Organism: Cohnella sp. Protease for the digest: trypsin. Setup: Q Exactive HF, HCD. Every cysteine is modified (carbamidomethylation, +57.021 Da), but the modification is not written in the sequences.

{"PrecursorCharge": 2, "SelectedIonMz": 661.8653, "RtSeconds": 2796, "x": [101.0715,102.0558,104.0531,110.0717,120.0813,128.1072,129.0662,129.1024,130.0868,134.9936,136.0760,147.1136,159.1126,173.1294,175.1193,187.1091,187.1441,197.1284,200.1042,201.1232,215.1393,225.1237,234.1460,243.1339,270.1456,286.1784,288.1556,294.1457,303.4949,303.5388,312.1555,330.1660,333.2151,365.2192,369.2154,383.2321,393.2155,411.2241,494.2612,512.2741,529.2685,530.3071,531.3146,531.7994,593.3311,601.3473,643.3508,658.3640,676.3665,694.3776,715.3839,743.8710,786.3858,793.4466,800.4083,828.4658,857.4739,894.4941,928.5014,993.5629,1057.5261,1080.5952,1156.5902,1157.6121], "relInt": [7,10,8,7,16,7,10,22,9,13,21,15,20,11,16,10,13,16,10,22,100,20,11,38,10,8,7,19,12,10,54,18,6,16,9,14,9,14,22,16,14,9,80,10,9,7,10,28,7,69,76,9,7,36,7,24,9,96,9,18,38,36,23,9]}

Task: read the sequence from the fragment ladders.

The precursor's neutral mass is 1321.716 Da, given m/z 661.8653 and charge 2+.

From a start of water plus a proton (19.018), the y ions read from the C-terminal end:
y1 147.1136: +128.0958 = K
y2 234.1460: +87.0324 = S
y3 333.2151: +99.0691 = V
y5 531.3146: +198.0995 = possibly P + T
y6 694.3776: +163.0630 = Y
y7 793.4466: +99.0690 = V
y8 894.4941: +101.0475 = T
y9 993.5629: +99.0688 = V
y10 1080.5952: +87.0323 = S
End of the y ladder to MH+: 242.13 = possibly E + L/I, or K + N

Reading from the N-terminal end, the b series starts at a proton (1.007):
b2 243.1339: +242.1266 = possibly E + L/I, or K + N
b3 330.1660: +87.0321 = S

So far the sequence reads <242.1266>SVTVY<198.0995>VSK, with masses in place of the unread parts.

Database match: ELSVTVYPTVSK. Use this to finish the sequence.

- EL: calculated 242.127, observed 242.1266
- PT: calculated 198.100, observed 198.0995
Whole peptide: calculated 1321.713 Da, measured 1321.716.

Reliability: almost certain, 99%
Explained peaks: 102.0558 [a1], 129.1024 [y1-18], 130.0868 [y1-17], 136.0760 [immonium Y], 147.1136 [y1], 159.1126 [SV-28 internal], 173.1294 [LS-28 internal], 187.1091 [SV internal], 201.1232 [LS internal], 215.1393 [a2], 225.1237 [b2-18], 234.1460 [y2], 243.1339 [b2], 270.1456 [SVT-18 internal], 288.1556 [SVT internal], 312.1555 [b3-18], 330.1660 [b3], 333.2151 [y3], 411.2241 [b4-18], 512.2741 [b5-18], 531.3146 [y5], 531.7994 [y10-18(2+)], 676.3665 [y6-18], 694.3776 [y6], 793.4466 [y7], 894.4941 [y8], 993.5629 [y9], 1080.5952 [y10]